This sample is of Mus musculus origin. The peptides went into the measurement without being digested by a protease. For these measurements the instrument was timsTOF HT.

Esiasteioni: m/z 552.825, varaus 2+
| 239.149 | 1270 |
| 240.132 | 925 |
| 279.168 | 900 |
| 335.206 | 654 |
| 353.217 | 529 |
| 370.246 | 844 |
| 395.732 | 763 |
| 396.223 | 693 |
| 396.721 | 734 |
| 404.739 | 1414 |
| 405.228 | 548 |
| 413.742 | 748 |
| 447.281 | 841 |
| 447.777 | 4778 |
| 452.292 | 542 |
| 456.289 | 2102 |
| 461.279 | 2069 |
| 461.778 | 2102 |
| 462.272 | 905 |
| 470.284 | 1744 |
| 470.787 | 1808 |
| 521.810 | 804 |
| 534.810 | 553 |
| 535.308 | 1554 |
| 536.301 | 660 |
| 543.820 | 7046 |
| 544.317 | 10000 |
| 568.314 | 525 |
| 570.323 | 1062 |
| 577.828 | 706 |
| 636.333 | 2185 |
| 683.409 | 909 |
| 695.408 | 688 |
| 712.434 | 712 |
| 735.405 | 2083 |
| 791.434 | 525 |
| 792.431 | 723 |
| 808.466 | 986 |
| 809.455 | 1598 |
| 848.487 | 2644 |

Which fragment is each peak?
279.168  y2
636.333  y5
735.405  y6
848.487  y7
370.246  b3
712.434  b6
413.742  b7^2
470.284  b8^2
239.149  b2-H2O
240.132  b2-NH3
353.217  b3-NH3
695.408  b6-NH3
808.466  b7-H2O
809.455  b7-NH3
404.739  b7-H2O^2
405.228  b7-NH3^2
461.279  b8-H2O^2
543.820  precursor-H2O^2
461.778  b8-H2O^2+i
470.787  b8^2+i

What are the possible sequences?
QKLVDKNIF [confident, 99%]